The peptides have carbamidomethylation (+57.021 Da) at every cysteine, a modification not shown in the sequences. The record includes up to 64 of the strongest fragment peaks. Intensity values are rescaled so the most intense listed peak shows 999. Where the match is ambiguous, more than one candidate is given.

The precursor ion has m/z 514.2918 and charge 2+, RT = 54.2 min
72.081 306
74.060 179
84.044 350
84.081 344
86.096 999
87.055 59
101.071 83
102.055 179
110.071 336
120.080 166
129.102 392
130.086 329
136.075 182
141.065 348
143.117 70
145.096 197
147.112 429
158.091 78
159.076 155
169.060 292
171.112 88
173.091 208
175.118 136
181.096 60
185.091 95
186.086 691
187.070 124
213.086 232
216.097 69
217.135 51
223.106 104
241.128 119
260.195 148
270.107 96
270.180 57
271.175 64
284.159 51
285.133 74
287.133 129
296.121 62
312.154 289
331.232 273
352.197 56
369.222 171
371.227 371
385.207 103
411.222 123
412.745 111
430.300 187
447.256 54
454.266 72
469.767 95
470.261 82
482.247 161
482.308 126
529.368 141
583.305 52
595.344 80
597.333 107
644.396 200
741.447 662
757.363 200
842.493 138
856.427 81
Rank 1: ANTPDVVALK
Confidence in the match: near certain
Close rivals: nothing close
PTMs: none
Calculated monoisotopic mass: 1026.5710 Da
Matched intensity: 66%
Cleavages seen: 8 of 9
Precursor neutral mass: 1026.569 Da
Matched peaks: 72.08 [imm. V] | 74.06 [imm. T] | 84.08 [imm. K-NH3] | 86.10 [imm. L/I] | 87.06 [imm. N] | 129.10 [y1-H2O] | 130.09 [y1-NH3] | 143.12 [VA-CO internal] | 147.11 [y1] | 158.09 [a2] | 169.06 [b2-NH3] | 171.11 [VA internal] | 185.09 [PD-CO internal] | 186.09 [b2] | 213.09 [PD internal] | 216.10 [NT internal] | 260.20 [y2] | 270.11 [b3-NH3] | 270.18 [VVA internal] | 287.13 [b3] | 312.15 [PDV internal] | 331.23 [y3] | 371.23 [y7++] | 385.21 [DVVA internal] | 411.22 [PDVV internal] | 412.75 [y8-H2O++] | 430.30 [y4] | 469.77 [y9-H2O++] | 470.26 [y9-NH3++] | 529.37 [y5] | 595.34 [PDVVAL internal] | 644.40 [y6] | 741.45 [y7] | 842.49 [y8]

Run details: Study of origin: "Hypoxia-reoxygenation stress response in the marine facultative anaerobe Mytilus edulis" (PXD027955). The sample was taken from Mytilus edulis. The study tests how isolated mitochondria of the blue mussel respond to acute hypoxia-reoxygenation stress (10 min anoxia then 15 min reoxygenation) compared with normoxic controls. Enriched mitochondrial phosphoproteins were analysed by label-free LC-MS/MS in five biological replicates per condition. Sample details: material: digestive gland mitochondria; extract: phosphoprotein enrichment; treatment: hypoxia-reoxygenation (10 min anoxia, 15 min reoxygenation). Digestion of the proteins employed trypsin. Instrument for these spectra: Q Exactive.